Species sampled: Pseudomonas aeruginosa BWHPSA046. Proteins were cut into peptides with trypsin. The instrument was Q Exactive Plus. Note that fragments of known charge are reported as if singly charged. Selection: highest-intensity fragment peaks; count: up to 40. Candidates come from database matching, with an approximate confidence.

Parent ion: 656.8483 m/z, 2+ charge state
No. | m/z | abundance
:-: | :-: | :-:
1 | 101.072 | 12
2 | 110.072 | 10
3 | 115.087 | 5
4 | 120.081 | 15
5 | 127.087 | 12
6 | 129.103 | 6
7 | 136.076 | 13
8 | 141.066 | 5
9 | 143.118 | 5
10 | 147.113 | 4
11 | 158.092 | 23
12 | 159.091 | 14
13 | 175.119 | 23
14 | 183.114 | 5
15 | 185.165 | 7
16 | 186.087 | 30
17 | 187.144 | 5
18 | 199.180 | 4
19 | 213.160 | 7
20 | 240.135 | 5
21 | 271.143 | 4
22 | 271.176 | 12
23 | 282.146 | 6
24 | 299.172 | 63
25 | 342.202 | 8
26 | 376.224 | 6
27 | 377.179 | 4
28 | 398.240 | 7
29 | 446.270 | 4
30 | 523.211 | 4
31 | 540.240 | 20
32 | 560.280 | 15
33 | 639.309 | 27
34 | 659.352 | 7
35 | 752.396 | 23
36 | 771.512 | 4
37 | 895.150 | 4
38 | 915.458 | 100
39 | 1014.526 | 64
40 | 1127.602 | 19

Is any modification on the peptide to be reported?
None to report.

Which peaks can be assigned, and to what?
{"y1 +R": 175.119, "y3 +SD": 377.179, "y4 +Y": 540.240, "y5 +V": 639.309, "y6 +L": 752.396, "y7 +Y": 915.458, "y8 +V": 1014.526, "y9 +L": 1127.602, "b2 +NA": 186.087, "b3 +L": 299.172, "b4 +V": 398.240, "y4-NH3": 523.211, "b3-NH3": 282.146, "a2": 158.092, "a3": 271.176, "int(LV-CO)": 185.165, "int(LV)": 213.160, "int(LVY)": 376.224, "immonium Y": 136.076}

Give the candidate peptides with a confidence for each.
NALVYLVYSDR
Confidence in the match: 99%

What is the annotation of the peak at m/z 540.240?
Peak at m/z 540.240, assigned y4: the last 4 residues (YSDR), charge 1+.

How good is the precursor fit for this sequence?
Error -0.2 ppm vs. calculated m/z 656.8484.

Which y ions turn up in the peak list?
y1, y3, y4, y5, y6, y7, y8 and y9.